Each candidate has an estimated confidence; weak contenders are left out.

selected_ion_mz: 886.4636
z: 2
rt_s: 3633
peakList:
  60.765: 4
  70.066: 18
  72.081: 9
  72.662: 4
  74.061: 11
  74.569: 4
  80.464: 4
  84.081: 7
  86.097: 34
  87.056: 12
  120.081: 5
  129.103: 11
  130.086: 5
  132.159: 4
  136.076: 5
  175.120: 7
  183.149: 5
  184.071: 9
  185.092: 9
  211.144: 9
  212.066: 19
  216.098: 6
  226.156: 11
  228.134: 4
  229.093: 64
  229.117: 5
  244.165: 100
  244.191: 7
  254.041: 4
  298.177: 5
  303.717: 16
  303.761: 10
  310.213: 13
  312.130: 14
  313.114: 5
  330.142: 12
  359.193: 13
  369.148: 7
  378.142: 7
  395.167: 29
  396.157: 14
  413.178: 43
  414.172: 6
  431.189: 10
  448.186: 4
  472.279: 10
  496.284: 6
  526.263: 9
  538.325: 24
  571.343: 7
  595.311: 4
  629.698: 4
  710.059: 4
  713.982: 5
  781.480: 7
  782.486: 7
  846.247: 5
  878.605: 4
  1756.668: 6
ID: NNTTINFGEPIVIDPK [0.99]
Formula: C79H126N20O26; Calculated mass: 1770.9152 Da; Bond coverage: 8 of 15; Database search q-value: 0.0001; Neutral mass: 1770.913 Da
Identified fragments:
244.165 y2
359.193 y3
472.279 y4
571.343 y5
781.480 y7
229.093 b2
330.142 b3
431.189 b4
129.103 y1-H2O
130.086 y1-NH3
226.156 y2-H2O
212.066 b2-NH3
312.130 b3-H2O
313.114 b3-NH3
413.178 b4-H2O
526.263 b5-H2O
87.056 a1
183.149 PI-CO internal
211.144 PI internal
216.098 NT internal
228.134 IN internal
229.117 ID internal
310.213 PIV internal
448.186 NFGE internal
538.325 PIVID internal
70.066 imm P
72.081 imm V
74.061 imm T
84.081 imm K-NH3
86.097 imm L/I
120.081 imm F
782.486 y7 M+1

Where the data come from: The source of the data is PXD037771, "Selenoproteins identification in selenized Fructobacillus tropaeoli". The specimen is from Fructobacillus tropaeoli. The digesting enzyme was trypsin. MS instrument: Q Exactive HF | fragmentation: HCD.